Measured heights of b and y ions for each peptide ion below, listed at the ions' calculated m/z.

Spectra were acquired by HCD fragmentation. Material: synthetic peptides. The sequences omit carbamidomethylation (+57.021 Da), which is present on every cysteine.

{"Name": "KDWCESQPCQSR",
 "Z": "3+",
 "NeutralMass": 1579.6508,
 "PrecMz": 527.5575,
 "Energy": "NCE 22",
 "mz_values": [244.129, 262.151, 324.150, 360.145, 388.179, 390.210, 403.661, 430.208, 467.690, 516.216, 550.240, 590.239, 647.293, 719.282, 775.352, 806.314, 934.372],
 "intensity_values": [1, 2, 62, 5, 1, 4, 10, 4, 6, 10, 4, 6, 100, 18, 2, 11, 18],
 "ann": ["b2", "y2", "y5^2", "b5^2", "y6^2", "y3", "b6^2", "b3", "b7^2", "b8^2", "y4", "b4", "y5", "b5", "y6", "b6", "b7"]}

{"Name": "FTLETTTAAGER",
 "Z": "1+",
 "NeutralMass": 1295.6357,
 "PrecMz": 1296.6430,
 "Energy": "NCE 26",
 "mz_values": [175.119, 432.220, 503.257, 604.305, 705.353, 806.400, 865.430, 936.467, 1122.531],
 "intensity_values": [78, 12, 19, 13, 12, 100, 8, 12, 14],
 "ann": ["y1", "y4", "y5", "y6", "y7", "y8", "b8", "b9", "b11"]}

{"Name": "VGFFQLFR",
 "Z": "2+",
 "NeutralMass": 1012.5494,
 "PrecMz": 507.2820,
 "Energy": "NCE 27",
 "mz_values": [157.097, 175.119, 304.166, 322.187, 355.703, 429.237, 435.271, 451.234, 457.748, 563.330, 579.293, 692.377, 710.398, 857.467, 914.488],
 "intensity_values": [21, 10, 26, 23, 14, 29, 38, 3, 2, 81, 3, 2, 100, 35, 100],
 "ann": ["b2", "y1", "b3", "y2", "y5^2", "y6^2", "y3", "b4", "y7^2", "y4", "b5", "b6", "y5", "y6", "y7"]}

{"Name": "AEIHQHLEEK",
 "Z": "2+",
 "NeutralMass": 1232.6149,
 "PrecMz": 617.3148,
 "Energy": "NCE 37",
 "mz_values": [147.113, 201.087, 276.155, 405.198, 451.230, 460.733, 479.741, 517.275, 518.282, 579.289, 655.341, 716.347, 783.400, 829.432, 920.458, 958.474, 1033.542, 1087.517],
 "intensity_values": [68, 100, 71, 30, 39, 99, 17, 28, 42, 55, 48, 66, 46, 22, 62, 22, 26, 15],
 "ann": ["y1", "b2", "y2", "y3", "b4", "y7^2", "b8^2", "y8^2", "y4", "b5", "y5", "b6", "y6", "b7", "y7", "b8", "y8", "b9"]}